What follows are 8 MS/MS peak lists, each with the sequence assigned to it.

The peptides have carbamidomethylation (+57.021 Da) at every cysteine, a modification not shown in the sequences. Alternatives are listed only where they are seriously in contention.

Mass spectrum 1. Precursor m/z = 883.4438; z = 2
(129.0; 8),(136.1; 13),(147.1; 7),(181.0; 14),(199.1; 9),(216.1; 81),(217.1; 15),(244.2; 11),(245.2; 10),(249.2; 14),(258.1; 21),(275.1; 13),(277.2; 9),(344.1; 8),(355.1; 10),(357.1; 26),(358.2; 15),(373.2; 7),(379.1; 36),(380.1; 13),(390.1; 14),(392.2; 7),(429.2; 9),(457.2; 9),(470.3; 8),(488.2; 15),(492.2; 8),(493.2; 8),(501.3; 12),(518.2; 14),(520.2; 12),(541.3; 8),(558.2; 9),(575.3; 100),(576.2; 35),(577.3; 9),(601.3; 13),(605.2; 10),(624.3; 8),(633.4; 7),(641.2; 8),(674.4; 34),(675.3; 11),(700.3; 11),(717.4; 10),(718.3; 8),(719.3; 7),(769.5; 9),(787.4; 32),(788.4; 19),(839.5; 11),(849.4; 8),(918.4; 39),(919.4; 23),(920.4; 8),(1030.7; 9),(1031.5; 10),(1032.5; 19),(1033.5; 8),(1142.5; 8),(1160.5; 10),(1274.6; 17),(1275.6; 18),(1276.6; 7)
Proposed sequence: SQYIDQIMLVGQDQK
Confidence: 0.99
Formula: C76H124N20O26S
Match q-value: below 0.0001
Protein match: AMP-dependent synthetase and ligase (Tery_1829, Q114I9)
What each peak is:
(129.0; 8) (y1-H2O),(136.1; 13) (Y immonium),(147.1; 7) (y1),(181.0; 14) (unassigned),(199.1; 9) (b2-NH3),(216.1; 81) (b2),(217.1; 15) (unassigned),(244.2; 11) (unassigned),(245.2; 10) (unassigned),(249.2; 14) (unassigned),(258.1; 21) (y2-NH3),(275.1; 13) (y2),(277.2; 9) (unassigned),(344.1; 8) (unassigned),(355.1; 10) (unassigned),(357.1; 26) (unassigned),(358.2; 15) (unassigned),(373.2; 7) (y3-NH3),(379.1; 36) (b3),(380.1; 13) (b3+i),(390.1; 14) (y3),(392.2; 7) (unassigned),(429.2; 9) (unassigned),(457.2; 9) (unassigned),(470.3; 8) (unassigned),(488.2; 15) (unassigned),(492.2; 8) (b4),(493.2; 8) (unassigned),(501.3; 12) (y4-NH3),(518.2; 14) (y4),(520.2; 12) (unassigned),(541.3; 8) (unassigned),(558.2; 9) (y5-NH3),(575.3; 100) (y5),(576.2; 35) (y5+i),(577.3; 9) (unassigned),(601.3; 13) (unassigned),(605.2; 10) (unassigned),(624.3; 8) (unassigned),(633.4; 7) (unassigned),(641.2; 8) (unassigned),(674.4; 34) (y6),(675.3; 11) (y6+i),(700.3; 11) (unassigned),(717.4; 10) (b6-H2O),(718.3; 8) (unassigned),(719.3; 7) (unassigned),(769.5; 9) (unassigned),(787.4; 32) (y7),(788.4; 19) (y7+i),(839.5; 11) (unassigned),(849.4; 8) (unassigned),(918.4; 39) (y8),(919.4; 23) (y8+i),(920.4; 8) (unassigned),(1030.7; 9) (unassigned),(1031.5; 10) (y9),(1032.5; 19) (unassigned),(1033.5; 8) (unassigned),(1142.5; 8) (y10-NH3),(1160.5; 10) (unassigned),(1274.6; 17) (y11),(1275.6; 18) (unassigned),(1276.6; 7) (unassigned)

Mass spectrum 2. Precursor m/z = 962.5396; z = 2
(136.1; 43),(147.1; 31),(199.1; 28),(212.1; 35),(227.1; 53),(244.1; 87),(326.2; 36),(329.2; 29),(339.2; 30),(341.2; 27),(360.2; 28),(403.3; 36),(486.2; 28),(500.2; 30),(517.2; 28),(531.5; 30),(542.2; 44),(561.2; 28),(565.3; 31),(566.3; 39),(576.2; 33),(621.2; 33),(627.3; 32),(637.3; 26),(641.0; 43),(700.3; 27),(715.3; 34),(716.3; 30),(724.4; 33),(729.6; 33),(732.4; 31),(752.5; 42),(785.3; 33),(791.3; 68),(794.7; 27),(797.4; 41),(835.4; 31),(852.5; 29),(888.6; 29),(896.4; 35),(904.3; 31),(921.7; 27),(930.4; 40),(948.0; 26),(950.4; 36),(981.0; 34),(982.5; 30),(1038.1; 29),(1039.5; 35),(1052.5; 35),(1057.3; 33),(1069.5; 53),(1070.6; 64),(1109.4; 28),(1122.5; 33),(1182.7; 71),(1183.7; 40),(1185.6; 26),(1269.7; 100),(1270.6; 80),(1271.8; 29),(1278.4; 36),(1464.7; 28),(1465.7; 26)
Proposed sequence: LTFVGHSLGAQIAGLVGQR
Confidence: 0.90
Formula: C86H142N26O24
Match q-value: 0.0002
Protein match: Lipase (Tery_3878, Q10XV8)
What each peak is:
(136.1; 43) (unassigned),(147.1; 31) (unassigned),(199.1; 28) (unassigned),(212.1; 35) (unassigned),(227.1; 53) (unassigned),(244.1; 87) (unassigned),(326.2; 36) (unassigned),(329.2; 29) (unassigned),(339.2; 30) (unassigned),(341.2; 27) (unassigned),(360.2; 28) (y3),(403.3; 36) (unassigned),(486.2; 28) (unassigned),(500.2; 30) (b5-H2O),(517.2; 28) (unassigned),(531.5; 30) (unassigned),(542.2; 44) (unassigned),(561.2; 28) (unassigned),(565.3; 31) (unassigned),(566.3; 39) (unassigned),(576.2; 33) (unassigned),(621.2; 33) (unassigned),(627.3; 32) (unassigned),(637.3; 26) (b6-H2O),(641.0; 43) (unassigned),(700.3; 27) (y7),(715.3; 34) (unassigned),(716.3; 30) (unassigned),(724.4; 33) (b7-H2O),(729.6; 33) (unassigned),(732.4; 31) (y15^2),(752.5; 42) (unassigned),(785.3; 33) (unassigned),(791.3; 68) (unassigned),(794.7; 27) (unassigned),(797.4; 41) (unassigned),(835.4; 31) (unassigned),(852.5; 29) (unassigned),(888.6; 29) (unassigned),(896.4; 35) (unassigned),(904.3; 31) (unassigned),(921.7; 27) (unassigned),(930.4; 40) (unassigned),(948.0; 26) (unassigned),(950.4; 36) (unassigned),(981.0; 34) (unassigned),(982.5; 30) (unassigned),(1038.1; 29) (unassigned),(1039.5; 35) (unassigned),(1052.5; 35) (unassigned),(1057.3; 33) (unassigned),(1069.5; 53) (y11),(1070.6; 64) (unassigned),(1109.4; 28) (unassigned),(1122.5; 33) (unassigned),(1182.7; 71) (y12),(1183.7; 40) (y12+i),(1185.6; 26) (unassigned),(1269.7; 100) (y13),(1270.6; 80) (y13+i),(1271.8; 29) (unassigned),(1278.4; 36) (unassigned),(1464.7; 28) (unassigned),(1465.7; 26) (unassigned)

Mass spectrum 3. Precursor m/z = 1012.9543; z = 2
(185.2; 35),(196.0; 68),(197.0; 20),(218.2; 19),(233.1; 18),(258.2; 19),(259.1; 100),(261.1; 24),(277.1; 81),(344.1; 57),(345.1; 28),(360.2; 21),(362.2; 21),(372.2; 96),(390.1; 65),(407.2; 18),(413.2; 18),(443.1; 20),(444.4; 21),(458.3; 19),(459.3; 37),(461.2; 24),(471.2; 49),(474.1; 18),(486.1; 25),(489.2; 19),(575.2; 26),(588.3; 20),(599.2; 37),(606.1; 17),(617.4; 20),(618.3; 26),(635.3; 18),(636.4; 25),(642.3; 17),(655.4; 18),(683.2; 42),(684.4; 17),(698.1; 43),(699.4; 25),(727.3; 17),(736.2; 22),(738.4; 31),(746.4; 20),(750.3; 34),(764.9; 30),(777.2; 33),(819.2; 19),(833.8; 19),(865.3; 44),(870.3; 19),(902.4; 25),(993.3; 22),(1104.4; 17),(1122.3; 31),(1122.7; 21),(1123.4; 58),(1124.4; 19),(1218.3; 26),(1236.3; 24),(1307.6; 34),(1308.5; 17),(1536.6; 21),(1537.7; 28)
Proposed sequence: EM(+15.99)LVETAIEQDDEVMEK
Confidence: 0.99
Formula: C83H137N19O35S2
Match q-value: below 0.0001
Protein match: Elongation factor G 2 (fusA2, Q10W80)
What each peak is:
(185.2; 35) (unassigned),(196.0; 68) (unassigned),(197.0; 20) (unassigned),(218.2; 19) (unassigned),(233.1; 18) (unassigned),(258.2; 19) (y2-H2O),(259.1; 100) (b2-H2O),(261.1; 24) (unassigned),(277.1; 81) (b2),(344.1; 57) (unassigned),(345.1; 28) (unassigned),(360.2; 21) (unassigned),(362.2; 21) (a3),(372.2; 96) (b3-H2O),(390.1; 65) (b3),(407.2; 18) (y3),(413.2; 18) (unassigned),(443.1; 20) (unassigned),(444.4; 21) (unassigned),(458.3; 19) (unassigned),(459.3; 37) (unassigned),(461.2; 24) (a4),(471.2; 49) (b4-H2O),(474.1; 18) (unassigned),(486.1; 25) (unassigned),(489.2; 19) (b4),(575.2; 26) (unassigned),(588.3; 20) (unassigned),(599.2; 37) (unassigned),(606.1; 17) (unassigned),(617.4; 20) (unassigned),(618.3; 26) (b5),(635.3; 18) (y5),(636.4; 25) (unassigned),(642.3; 17) (unassigned),(655.4; 18) (unassigned),(683.2; 42) (unassigned),(684.4; 17) (unassigned),(698.1; 43) (unassigned),(699.4; 25) (unassigned),(727.3; 17) (unassigned),(736.2; 22) (unassigned),(738.4; 31) (unassigned),(746.4; 20) (unassigned),(750.3; 34) (y6),(764.9; 30) (unassigned),(777.2; 33) (unassigned),(819.2; 19) (unassigned),(833.8; 19) (unassigned),(865.3; 44) (y7),(870.3; 19) (unassigned),(902.4; 25) (unassigned),(993.3; 22) (y8),(1104.4; 17) (y9-H2O),(1122.3; 31) (y9),(1122.7; 21) (unassigned),(1123.4; 58) (unassigned),(1124.4; 19) (unassigned),(1218.3; 26) (unassigned),(1236.3; 24) (unassigned),(1307.6; 34) (unassigned),(1308.5; 17) (unassigned),(1536.6; 21) (y13),(1537.7; 28) (unassigned)

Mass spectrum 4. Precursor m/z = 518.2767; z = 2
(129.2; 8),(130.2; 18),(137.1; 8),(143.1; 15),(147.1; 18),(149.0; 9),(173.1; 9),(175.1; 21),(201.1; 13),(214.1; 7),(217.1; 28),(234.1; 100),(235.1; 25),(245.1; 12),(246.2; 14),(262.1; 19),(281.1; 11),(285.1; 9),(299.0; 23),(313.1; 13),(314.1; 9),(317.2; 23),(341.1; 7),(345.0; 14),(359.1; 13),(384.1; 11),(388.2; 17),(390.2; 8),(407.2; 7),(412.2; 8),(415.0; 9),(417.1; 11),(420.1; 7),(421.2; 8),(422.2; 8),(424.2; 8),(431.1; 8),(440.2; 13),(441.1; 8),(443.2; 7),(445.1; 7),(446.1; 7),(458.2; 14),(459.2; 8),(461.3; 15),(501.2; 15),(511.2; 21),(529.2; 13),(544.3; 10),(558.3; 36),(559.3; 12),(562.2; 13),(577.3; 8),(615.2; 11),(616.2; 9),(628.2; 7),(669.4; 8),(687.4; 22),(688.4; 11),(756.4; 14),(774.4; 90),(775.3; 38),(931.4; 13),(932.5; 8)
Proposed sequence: NFSEGLAAVK
Confidence: 0.99
Formula: C46H74N12O15
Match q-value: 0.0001
Protein match: KWG Leptospira (Tery_2057, Q113M6)
What each peak is:
(129.2; 8) (y1-H2O),(130.2; 18) (unassigned),(137.1; 8) (unassigned),(143.1; 15) (unassigned),(147.1; 18) (y1),(149.0; 9) (unassigned),(173.1; 9) (unassigned),(175.1; 21) (unassigned),(201.1; 13) (unassigned),(214.1; 7) (unassigned),(217.1; 28) (unassigned),(234.1; 100) (a2),(235.1; 25) (unassigned),(245.1; 12) (b2-NH3),(246.2; 14) (y2),(262.1; 19) (b2),(281.1; 11) (unassigned),(285.1; 9) (unassigned),(299.0; 23) (unassigned),(313.1; 13) (unassigned),(314.1; 9) (unassigned),(317.2; 23) (y3),(341.1; 7) (unassigned),(345.0; 14) (unassigned),(359.1; 13) (unassigned),(384.1; 11) (unassigned),(388.2; 17) (y4),(390.2; 8) (unassigned),(407.2; 7) (unassigned),(412.2; 8) (unassigned),(415.0; 9) (unassigned),(417.1; 11) (unassigned),(420.1; 7) (unassigned),(421.2; 8) (unassigned),(422.2; 8) (unassigned),(424.2; 8) (unassigned),(431.1; 8) (unassigned),(440.2; 13) (unassigned),(441.1; 8) (unassigned),(443.2; 7) (unassigned),(445.1; 7) (unassigned),(446.1; 7) (unassigned),(458.2; 14) (unassigned),(459.2; 8) (unassigned),(461.3; 15) (y9^2 or b4-NH3),(501.2; 15) (y5),(511.2; 21) (unassigned),(529.2; 13) (unassigned),(544.3; 10) (unassigned),(558.3; 36) (y6),(559.3; 12) (y6+i),(562.2; 13) (unassigned),(577.3; 8) (unassigned),(615.2; 11) (unassigned),(616.2; 9) (unassigned),(628.2; 7) (unassigned),(669.4; 8) (y7-H2O),(687.4; 22) (y7),(688.4; 11) (y7+i),(756.4; 14) (unassigned),(774.4; 90) (y8),(775.3; 38) (y8+i),(931.4; 13) (unassigned),(932.5; 8) (unassigned)

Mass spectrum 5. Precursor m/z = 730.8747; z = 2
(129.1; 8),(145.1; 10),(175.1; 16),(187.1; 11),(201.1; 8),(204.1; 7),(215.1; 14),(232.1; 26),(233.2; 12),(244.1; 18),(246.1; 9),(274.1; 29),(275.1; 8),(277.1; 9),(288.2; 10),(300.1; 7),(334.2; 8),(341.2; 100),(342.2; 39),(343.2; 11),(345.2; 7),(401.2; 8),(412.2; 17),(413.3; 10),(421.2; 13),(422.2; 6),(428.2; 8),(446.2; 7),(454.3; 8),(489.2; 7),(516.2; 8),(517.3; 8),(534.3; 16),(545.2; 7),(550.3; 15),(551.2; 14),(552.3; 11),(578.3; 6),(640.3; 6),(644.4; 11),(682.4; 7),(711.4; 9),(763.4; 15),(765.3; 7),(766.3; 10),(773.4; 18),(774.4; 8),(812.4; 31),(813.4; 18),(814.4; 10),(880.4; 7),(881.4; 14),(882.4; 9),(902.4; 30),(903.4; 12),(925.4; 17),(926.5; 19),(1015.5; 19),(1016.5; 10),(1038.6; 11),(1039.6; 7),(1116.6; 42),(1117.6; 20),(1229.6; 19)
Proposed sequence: ACITLEEVQELR
Confidence: 0.99
Formula: C61H105N17O22S
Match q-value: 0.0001
Protein match: ATPase associated with various cellular activities, AAA_3 (Tery_1862, Q114F6)
What each peak is:
(129.1; 8) (unassigned),(145.1; 10) (unassigned),(175.1; 16) (y1),(187.1; 11) (unassigned),(201.1; 8) (unassigned),(204.1; 7) (a2),(215.1; 14) (unassigned),(232.1; 26) (b2),(233.2; 12) (unassigned),(244.1; 18) (unassigned),(246.1; 9) (unassigned),(274.1; 29) (unassigned),(275.1; 8) (unassigned),(277.1; 9) (unassigned),(288.2; 10) (y2),(300.1; 7) (unassigned),(334.2; 8) (unassigned),(341.2; 100) (unassigned),(342.2; 39) (unassigned),(343.2; 11) (unassigned),(345.2; 7) (b3),(401.2; 8) (unassigned),(412.2; 17) (unassigned),(413.3; 10) (unassigned),(421.2; 13) (unassigned),(422.2; 6) (unassigned),(428.2; 8) (b4-H2O),(446.2; 7) (b4),(454.3; 8) (unassigned),(489.2; 7) (unassigned),(516.2; 8) (unassigned),(517.3; 8) (unassigned),(534.3; 16) (unassigned),(545.2; 7) (y4),(550.3; 15) (unassigned),(551.2; 14) (unassigned),(552.3; 11) (unassigned),(578.3; 6) (unassigned),(640.3; 6) (unassigned),(644.4; 11) (y5),(682.4; 7) (unassigned),(711.4; 9) (unassigned),(763.4; 15) (unassigned),(765.3; 7) (unassigned),(766.3; 10) (unassigned),(773.4; 18) (y6),(774.4; 8) (y6+i),(812.4; 31) (unassigned),(813.4; 18) (unassigned),(814.4; 10) (unassigned),(880.4; 7) (unassigned),(881.4; 14) (unassigned),(882.4; 9) (unassigned),(902.4; 30) (y7),(903.4; 12) (y7+i),(925.4; 17) (unassigned),(926.5; 19) (unassigned),(1015.5; 19) (y8),(1016.5; 10) (y8+i),(1038.6; 11) (unassigned),(1039.6; 7) (unassigned),(1116.6; 42) (y9),(1117.6; 20) (y9+i),(1229.6; 19) (y10)

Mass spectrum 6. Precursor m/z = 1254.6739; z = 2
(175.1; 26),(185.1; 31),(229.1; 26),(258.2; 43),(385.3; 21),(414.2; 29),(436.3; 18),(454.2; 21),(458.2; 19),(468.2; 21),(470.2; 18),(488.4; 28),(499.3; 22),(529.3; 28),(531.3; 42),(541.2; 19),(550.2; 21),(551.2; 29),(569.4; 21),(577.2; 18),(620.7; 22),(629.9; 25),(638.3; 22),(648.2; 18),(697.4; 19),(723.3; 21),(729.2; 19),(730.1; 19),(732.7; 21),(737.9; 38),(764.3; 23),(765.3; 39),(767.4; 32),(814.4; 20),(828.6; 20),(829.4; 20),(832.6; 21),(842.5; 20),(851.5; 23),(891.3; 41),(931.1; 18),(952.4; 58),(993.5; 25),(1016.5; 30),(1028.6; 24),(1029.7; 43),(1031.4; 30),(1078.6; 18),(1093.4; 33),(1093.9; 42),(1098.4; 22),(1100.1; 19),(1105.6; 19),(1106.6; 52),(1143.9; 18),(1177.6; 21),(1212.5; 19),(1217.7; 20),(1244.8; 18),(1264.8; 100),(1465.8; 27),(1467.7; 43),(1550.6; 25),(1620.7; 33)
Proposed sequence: RALEAPLNQIANNSGVEGSVIVEK
Confidence: 0.90
Formula: C107H182N32O37
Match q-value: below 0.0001
Protein match: Chaperonin GroEL 1 (groEL1, Q119S1)
What each peak is:
(175.1; 26) (unassigned),(185.1; 31) (unassigned),(229.1; 26) (unassigned),(258.2; 43) (unassigned),(385.3; 21) (unassigned),(414.2; 29) (unassigned),(436.3; 18) (unassigned),(454.2; 21) (unassigned),(458.2; 19) (unassigned),(468.2; 21) (unassigned),(470.2; 18) (b4),(488.4; 28) (y4),(499.3; 22) (unassigned),(529.3; 28) (unassigned),(531.3; 42) (unassigned),(541.2; 19) (b5),(550.2; 21) (unassigned),(551.2; 29) (unassigned),(569.4; 21) (y5-H2O),(577.2; 18) (unassigned),(620.7; 22) (unassigned),(629.9; 25) (unassigned),(638.3; 22) (b6),(648.2; 18) (unassigned),(697.4; 19) (unassigned),(723.3; 21) (a7),(729.2; 19) (unassigned),(730.1; 19) (unassigned),(732.7; 21) (unassigned),(737.9; 38) (unassigned),(764.3; 23) (unassigned),(765.3; 39) (unassigned),(767.4; 32) (unassigned),(814.4; 20) (unassigned),(828.6; 20) (unassigned),(829.4; 20) (unassigned),(832.6; 21) (unassigned),(842.5; 20) (y8-H2O),(851.5; 23) (unassigned),(891.3; 41) (unassigned),(931.1; 18) (unassigned),(952.4; 58) (unassigned),(993.5; 25) (b9),(1016.5; 30) (y10),(1028.6; 24) (unassigned),(1029.7; 43) (unassigned),(1031.4; 30) (unassigned),(1078.6; 18) (a10),(1093.4; 33) (unassigned),(1093.9; 42) (unassigned),(1098.4; 22) (unassigned),(1100.1; 19) (unassigned),(1105.6; 19) (unassigned),(1106.6; 52) (b10),(1143.9; 18) (unassigned),(1177.6; 21) (b11),(1212.5; 19) (unassigned),(1217.7; 20) (y12),(1244.8; 18) (unassigned),(1264.8; 100) (unassigned),(1465.8; 27) (unassigned),(1467.7; 43) (unassigned),(1550.6; 25) (unassigned),(1620.7; 33) (unassigned)

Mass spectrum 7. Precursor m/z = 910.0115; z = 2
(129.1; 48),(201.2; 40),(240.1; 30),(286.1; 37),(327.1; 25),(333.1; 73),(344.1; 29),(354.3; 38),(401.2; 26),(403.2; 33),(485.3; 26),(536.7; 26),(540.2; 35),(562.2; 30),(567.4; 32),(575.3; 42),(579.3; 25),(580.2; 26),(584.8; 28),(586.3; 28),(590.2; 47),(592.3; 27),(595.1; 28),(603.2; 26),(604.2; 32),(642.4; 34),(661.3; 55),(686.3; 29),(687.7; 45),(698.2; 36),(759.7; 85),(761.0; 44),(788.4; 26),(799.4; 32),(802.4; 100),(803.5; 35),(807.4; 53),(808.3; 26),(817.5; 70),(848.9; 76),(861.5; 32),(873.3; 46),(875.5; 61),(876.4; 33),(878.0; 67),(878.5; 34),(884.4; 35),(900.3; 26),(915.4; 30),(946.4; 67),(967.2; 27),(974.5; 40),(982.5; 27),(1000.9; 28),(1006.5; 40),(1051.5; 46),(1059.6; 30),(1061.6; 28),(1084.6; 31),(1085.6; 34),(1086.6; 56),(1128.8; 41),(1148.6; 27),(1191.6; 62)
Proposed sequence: KQSLGM(+15.99)VEKPIFNLAK
Confidence: 0.90
Formula: C82H139N21O23S
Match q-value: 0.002
Protein match: Uncharacterized protein (Tery_3815, Q10Y15)
What each peak is:
(129.1; 48) (y1-H2O),(201.2; 40) (unassigned),(240.1; 30) (b2-NH3),(286.1; 37) (unassigned),(327.1; 25) (b3-NH3),(333.1; 73) (unassigned),(344.1; 29) (b3),(354.3; 38) (unassigned),(401.2; 26) (unassigned),(403.2; 33) (unassigned),(485.3; 26) (unassigned),(536.7; 26) (unassigned),(540.2; 35) (unassigned),(562.2; 30) (unassigned),(567.4; 32) (unassigned),(575.3; 42) (unassigned),(579.3; 25) (unassigned),(580.2; 26) (y10^2),(584.8; 28) (unassigned),(586.3; 28) (unassigned),(590.2; 47) (unassigned),(592.3; 27) (y5),(595.1; 28) (unassigned),(603.2; 26) (unassigned),(604.2; 32) (unassigned),(642.4; 34) (unassigned),(661.3; 55) (b6),(686.3; 29) (unassigned),(687.7; 45) (unassigned),(698.2; 36) (unassigned),(759.7; 85) (unassigned),(761.0; 44) (unassigned),(788.4; 26) (unassigned),(799.4; 32) (unassigned),(802.4; 100) (y7),(803.5; 35) (y7+i),(807.4; 53) (unassigned),(808.3; 26) (unassigned),(817.5; 70) (unassigned),(848.9; 76) (unassigned),(861.5; 32) (unassigned),(873.3; 46) (unassigned),(875.5; 61) (unassigned),(876.4; 33) (unassigned),(878.0; 67) (unassigned),(878.5; 34) (unassigned),(884.4; 35) (unassigned),(900.3; 26) (unassigned),(915.4; 30) (unassigned),(946.4; 67) (unassigned),(967.2; 27) (unassigned),(974.5; 40) (unassigned),(982.5; 27) (unassigned),(1000.9; 28) (unassigned),(1006.5; 40) (unassigned),(1051.5; 46) (unassigned),(1059.6; 30) (y9),(1061.6; 28) (unassigned),(1084.6; 31) (unassigned),(1085.6; 34) (unassigned),(1086.6; 56) (unassigned),(1128.8; 41) (unassigned),(1148.6; 27) (unassigned),(1191.6; 62) (unassigned)

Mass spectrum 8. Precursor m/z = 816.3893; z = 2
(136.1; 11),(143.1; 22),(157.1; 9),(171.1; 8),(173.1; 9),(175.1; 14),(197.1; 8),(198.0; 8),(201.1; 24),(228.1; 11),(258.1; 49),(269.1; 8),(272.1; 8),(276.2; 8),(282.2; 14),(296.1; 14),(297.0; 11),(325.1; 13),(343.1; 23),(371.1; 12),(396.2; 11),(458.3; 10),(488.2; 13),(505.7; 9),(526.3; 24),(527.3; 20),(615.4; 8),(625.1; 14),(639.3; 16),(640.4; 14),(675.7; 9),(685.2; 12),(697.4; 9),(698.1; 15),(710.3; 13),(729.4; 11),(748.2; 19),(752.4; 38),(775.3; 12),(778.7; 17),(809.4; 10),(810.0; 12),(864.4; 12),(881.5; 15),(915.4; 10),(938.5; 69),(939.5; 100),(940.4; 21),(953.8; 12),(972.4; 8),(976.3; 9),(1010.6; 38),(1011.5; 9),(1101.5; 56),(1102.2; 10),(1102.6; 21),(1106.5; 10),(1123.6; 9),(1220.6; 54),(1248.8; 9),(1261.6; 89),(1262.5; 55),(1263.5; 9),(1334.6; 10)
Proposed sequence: AEGICYGEILYSTR
Confidence: 0.99
Formula: C71H110N18O24S
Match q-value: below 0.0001
Protein match: dITP/XTP pyrophosphatase (Tery_1005, Q117E1)
What each peak is:
(136.1; 11) (Y immonium),(143.1; 22) (unassigned),(157.1; 9) (y1-H2O),(171.1; 8) (unassigned),(173.1; 9) (a2),(175.1; 14) (y1),(197.1; 8) (unassigned),(198.0; 8) (unassigned),(201.1; 24) (b2),(228.1; 11) (unassigned),(258.1; 49) (b3),(269.1; 8) (unassigned),(272.1; 8) (unassigned),(276.2; 8) (y2),(282.2; 14) (unassigned),(296.1; 14) (unassigned),(297.0; 11) (unassigned),(325.1; 13) (unassigned),(343.1; 23) (a4),(371.1; 12) (b4),(396.2; 11) (unassigned),(458.3; 10) (unassigned),(488.2; 13) (unassigned),(505.7; 9) (unassigned),(526.3; 24) (y4),(527.3; 20) (unassigned),(615.4; 8) (unassigned),(625.1; 14) (unassigned),(639.3; 16) (y5),(640.4; 14) (unassigned),(675.7; 9) (unassigned),(685.2; 12) (unassigned),(697.4; 9) (unassigned),(698.1; 15) (unassigned),(710.3; 13) (unassigned),(729.4; 11) (unassigned),(748.2; 19) (unassigned),(752.4; 38) (y6),(775.3; 12) (unassigned),(778.7; 17) (unassigned),(809.4; 10) (unassigned),(810.0; 12) (unassigned),(864.4; 12) (y7-NH3),(881.5; 15) (y7),(915.4; 10) (unassigned),(938.5; 69) (y8),(939.5; 100) (unassigned),(940.4; 21) (unassigned),(953.8; 12) (unassigned),(972.4; 8) (unassigned),(976.3; 9) (unassigned),(1010.6; 38) (unassigned),(1011.5; 9) (unassigned),(1101.5; 56) (y9),(1102.2; 10) (unassigned),(1102.6; 21) (unassigned),(1106.5; 10) (b10),(1123.6; 9) (unassigned),(1220.6; 54) (unassigned),(1248.8; 9) (unassigned),(1261.6; 89) (y10),(1262.5; 55) (y10+i),(1263.5; 9) (unassigned),(1334.6; 10) (unassigned)

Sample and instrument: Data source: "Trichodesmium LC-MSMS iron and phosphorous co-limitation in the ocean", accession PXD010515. Source organism: Trichodesmium erythraeum IMS101. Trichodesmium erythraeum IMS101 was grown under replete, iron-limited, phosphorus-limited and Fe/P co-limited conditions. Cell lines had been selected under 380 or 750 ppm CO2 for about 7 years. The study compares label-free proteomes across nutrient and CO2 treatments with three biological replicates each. The sample: strain: IMS101. Digest: trypsin. Instrument of acquisition: Orbitrap Fusion. MS2 resolution: low (0.5 m/z tolerance).